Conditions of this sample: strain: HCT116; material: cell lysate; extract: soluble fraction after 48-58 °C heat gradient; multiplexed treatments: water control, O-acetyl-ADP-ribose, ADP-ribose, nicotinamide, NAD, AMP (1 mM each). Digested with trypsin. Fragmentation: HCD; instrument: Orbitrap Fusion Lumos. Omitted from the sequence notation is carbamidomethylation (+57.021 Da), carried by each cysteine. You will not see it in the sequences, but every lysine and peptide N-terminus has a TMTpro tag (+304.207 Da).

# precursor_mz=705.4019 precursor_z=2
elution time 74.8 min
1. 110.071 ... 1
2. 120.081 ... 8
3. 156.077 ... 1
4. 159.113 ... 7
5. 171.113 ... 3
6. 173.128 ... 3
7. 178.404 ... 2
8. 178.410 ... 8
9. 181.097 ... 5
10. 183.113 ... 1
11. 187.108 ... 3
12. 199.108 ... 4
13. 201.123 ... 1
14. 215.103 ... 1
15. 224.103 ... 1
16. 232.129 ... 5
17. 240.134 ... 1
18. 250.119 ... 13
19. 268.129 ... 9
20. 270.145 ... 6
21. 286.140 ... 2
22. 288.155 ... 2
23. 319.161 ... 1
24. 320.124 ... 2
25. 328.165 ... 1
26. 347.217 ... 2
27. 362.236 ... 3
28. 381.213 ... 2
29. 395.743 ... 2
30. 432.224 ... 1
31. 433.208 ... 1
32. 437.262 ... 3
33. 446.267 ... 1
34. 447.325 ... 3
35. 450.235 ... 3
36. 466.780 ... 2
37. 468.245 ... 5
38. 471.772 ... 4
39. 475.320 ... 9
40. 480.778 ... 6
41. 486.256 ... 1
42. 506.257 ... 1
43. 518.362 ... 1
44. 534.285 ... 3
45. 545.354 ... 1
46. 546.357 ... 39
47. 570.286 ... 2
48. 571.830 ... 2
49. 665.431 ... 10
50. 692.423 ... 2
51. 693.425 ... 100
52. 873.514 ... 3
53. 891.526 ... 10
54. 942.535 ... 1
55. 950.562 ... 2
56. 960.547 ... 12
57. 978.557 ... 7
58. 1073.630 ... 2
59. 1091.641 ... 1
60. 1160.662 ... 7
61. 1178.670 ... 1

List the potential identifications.
1. GIAFPTSISVN: high

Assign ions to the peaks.
mz,ion
120.08,F immonium
159.11,internal-SV-CO
171.11,internal-PT-CO
173.13,internal-SI-CO
181.10,internal-PT-H2O
183.11,internal-SI-H2O
187.11,internal-SV
199.11,internal-PT
201.12,internal-SI
215.10,y2-NH3
232.13,y2
268.13,internal-PTS-H2O
270.15,internal-SIS-H2O
286.14,internal-PTS
288.16,internal-SIS
319.16,y3
362.24,b1
433.21,internal-FPTS
447.33,a2
475.32,b2
486.26,internal-PTSIS
518.36,a3
546.36,b3
665.43,a4
693.43,b4
873.51,b6-H2O
891.53,b6
950.56,a7
960.55,b7-H2O
978.56,b7
1073.63,b8-H2O
1091.64,b8
1160.66,b9-H2O
1178.67,b9

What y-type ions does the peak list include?
y2 and y3.

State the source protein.
Proliferation-associated protein 2G4 (PA2G4, Q9UQ80), residues 73 to 83.

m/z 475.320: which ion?
The peak at m/z 475.320 comes from b2, that is, the first 2 residues (GI), charge 1+.